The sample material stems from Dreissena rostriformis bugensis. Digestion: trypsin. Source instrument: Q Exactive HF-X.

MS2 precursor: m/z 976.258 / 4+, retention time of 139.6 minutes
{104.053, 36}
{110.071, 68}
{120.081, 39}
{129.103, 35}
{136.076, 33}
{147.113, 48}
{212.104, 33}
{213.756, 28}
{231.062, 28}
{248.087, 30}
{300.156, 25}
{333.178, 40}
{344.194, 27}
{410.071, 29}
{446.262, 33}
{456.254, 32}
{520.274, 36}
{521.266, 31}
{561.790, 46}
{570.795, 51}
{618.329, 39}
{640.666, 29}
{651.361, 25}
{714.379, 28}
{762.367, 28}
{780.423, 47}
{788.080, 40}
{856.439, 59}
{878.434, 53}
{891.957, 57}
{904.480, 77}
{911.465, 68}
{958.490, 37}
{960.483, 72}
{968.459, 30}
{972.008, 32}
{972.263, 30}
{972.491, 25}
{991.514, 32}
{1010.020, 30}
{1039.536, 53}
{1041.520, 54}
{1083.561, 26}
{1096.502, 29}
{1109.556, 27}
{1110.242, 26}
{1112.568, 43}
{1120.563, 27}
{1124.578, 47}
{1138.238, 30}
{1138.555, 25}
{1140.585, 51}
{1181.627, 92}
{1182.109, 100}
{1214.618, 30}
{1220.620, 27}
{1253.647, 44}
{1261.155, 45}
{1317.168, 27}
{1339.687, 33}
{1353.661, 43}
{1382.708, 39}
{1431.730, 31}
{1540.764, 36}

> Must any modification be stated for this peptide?
No, there is none to report.

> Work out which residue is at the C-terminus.
Lysine, i.e. K.

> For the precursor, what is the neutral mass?
By the relation M = (m/z − 1.00728) × 4, M is 3901.003 Da.

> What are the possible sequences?
DAIRPNLMQTLEGTPVFVHAGPFANIAHGNSSILADK
Chance of being right: 99%
Could also be: n/a

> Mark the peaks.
{"immonium M": 104.053, "immonium H": 110.071, "immonium F": 120.081, "y1-H2O": 129.103, "y1": 147.113, "int PN": 212.104, "b3": 300.156, "y3": 333.178, "int PVF": 344.194, "y4": 446.262, "b4": 456.254, "b9++": 520.274, "y10++": 521.266, "b10-H2O++": 561.790, "b10++": 570.795, "b11-H2O++": 618.329, "y19+++": 640.666, "int PVFVHA": 651.361, "b14-NH3++": 762.367, "b7": 780.423, "y23+++": 788.080, "y17++": 856.439, "y18++": 891.957, "y9": 904.480, "b8": 911.465, "y19++": 960.483, "precursor-NH3++++": 972.008, "precursor-NH3++++ iso1": 972.263, "y20++": 1010.020, "b9": 1039.536, "y10": 1041.520, "y21++": 1083.561, "y11": 1112.568, "b21++": 1124.578, "b10": 1140.585, "y23++": 1181.627, "b11": 1253.647, "y13": 1339.687, "b12": 1382.708, "b14": 1540.764}

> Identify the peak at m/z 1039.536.
You are looking at b9 at m/z 1039.536, which corresponds to the first 9 residues (DAIRPNLMQ), charge 1+.

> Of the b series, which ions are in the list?
b3, b4, b7, b8, b9, b10, b11, b12, b14 and b21.

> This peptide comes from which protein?
C-1-tetrahydrofolate synthase, cytoplasmic (DPMN_089028, A0A9D4KVM2, Dreissena polymorpha), residues 538 to 574.

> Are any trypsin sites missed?
It has none.